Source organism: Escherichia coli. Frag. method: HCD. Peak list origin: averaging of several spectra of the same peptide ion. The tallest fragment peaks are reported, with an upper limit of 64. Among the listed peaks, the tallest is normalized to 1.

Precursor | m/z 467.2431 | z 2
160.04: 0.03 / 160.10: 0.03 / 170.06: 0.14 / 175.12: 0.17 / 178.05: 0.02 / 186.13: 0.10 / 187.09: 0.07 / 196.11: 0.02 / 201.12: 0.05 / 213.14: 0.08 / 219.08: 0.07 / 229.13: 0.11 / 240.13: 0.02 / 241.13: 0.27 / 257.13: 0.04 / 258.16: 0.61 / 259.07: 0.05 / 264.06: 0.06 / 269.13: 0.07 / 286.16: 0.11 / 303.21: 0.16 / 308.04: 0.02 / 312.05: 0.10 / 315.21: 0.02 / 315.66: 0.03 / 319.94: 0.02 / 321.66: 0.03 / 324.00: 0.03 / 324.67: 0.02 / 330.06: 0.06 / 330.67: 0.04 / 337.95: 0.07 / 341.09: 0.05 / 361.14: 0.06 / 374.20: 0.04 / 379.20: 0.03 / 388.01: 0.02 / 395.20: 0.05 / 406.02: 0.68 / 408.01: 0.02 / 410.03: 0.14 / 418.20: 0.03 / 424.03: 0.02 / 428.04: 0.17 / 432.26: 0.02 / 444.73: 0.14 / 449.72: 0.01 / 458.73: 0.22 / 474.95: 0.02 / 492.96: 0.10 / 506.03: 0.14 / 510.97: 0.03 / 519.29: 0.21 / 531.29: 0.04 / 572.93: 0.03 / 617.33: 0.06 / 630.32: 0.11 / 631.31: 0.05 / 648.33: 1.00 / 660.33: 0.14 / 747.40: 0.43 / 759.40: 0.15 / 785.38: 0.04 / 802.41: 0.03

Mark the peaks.
y1 (175.12), a2 (258.16), b2 (286.16), y2 (303.21), y5-18^2+ (315.66), y5^2+ (324.67), y6^2+ (374.20), y3 (432.26), p-17^2+ (458.73), y4 (519.29), y5-18 (630.32), y5-18 isotope (631.31), y5 (648.33), y6 (747.40)

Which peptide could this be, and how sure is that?
1) WVESEKR - almost certain